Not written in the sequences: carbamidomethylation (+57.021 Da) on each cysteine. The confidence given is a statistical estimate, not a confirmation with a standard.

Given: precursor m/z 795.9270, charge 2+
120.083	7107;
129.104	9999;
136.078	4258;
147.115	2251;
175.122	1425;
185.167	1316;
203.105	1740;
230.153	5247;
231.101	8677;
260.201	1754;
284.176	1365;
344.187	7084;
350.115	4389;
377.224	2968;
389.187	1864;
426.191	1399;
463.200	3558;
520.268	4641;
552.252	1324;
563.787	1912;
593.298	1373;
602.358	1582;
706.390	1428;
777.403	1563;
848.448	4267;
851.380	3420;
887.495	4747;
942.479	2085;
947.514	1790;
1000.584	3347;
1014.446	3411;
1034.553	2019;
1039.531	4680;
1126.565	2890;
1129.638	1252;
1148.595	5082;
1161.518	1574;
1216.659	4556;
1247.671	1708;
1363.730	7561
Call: not identified
Measured neutral mass: 1589.839 Da

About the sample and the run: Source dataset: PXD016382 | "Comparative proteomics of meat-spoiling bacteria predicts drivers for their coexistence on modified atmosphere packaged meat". Experimental condition: material: bacterial cells; medium: meat simulation medium; time: exponential growth phase. The protein sample was treated with trypsin for digestion. Note that the data were acquired on Q Exactive HF-X with HCD fragmentation.